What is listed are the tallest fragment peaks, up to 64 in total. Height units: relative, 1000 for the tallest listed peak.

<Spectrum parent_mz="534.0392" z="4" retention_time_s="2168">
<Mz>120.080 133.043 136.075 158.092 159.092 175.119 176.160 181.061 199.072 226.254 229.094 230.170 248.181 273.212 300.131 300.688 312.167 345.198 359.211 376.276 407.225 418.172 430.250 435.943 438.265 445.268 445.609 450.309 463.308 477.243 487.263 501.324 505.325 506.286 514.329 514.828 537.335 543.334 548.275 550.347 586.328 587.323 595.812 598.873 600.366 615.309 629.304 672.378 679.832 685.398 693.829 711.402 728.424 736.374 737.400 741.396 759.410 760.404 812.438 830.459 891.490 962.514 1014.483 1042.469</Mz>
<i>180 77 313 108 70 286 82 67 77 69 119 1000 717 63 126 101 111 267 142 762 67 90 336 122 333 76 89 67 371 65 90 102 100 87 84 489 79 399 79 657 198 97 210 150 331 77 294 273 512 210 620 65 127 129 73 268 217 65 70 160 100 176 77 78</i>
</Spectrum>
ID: (+229.16)-EAIESAIGGNAYQHSK(+229.16) - 0.99
PTMs: a TMT 6/10/11-plex tag on the N-terminus and a TMT 6/10/11-plex tag on K16; Chemical formula: C87[13C]8H151N23[15N]2O30; Calculated monoisotopic mass: 2132.1268 Da; Intensity explained: 41%; Cleavages seen: 11 of 15; Species: Homo sapiens; Order taken from the database: A6-I7, G8-A11
Fragment matches: 376.28 y1, 463.31 y2, 600.37 y3, 300.69 y3^2, 728.42 y4, 891.49 y5, 595.81 y9^2, 359.21 b1, 430.25 b2, 543.33 b3, 672.38 b4, 759.41 b5, 711.40 y4-17, 741.40 b5-18, 812.44 b6-18, 229.09 internal GGN, 300.13 internal GGNA, 136.08 imm. Y, 230.17 cleaved tag

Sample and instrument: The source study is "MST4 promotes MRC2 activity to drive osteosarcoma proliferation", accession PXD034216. Sample source (organism): Homo sapiens. Sample details: strain: SaOS-2; material: osteosarcoma cells; tmt mix: MST4 overexpression and empty vector control, three replicates each. The protease here was trypsin. Instrument: Orbitrap Fusion, HCD.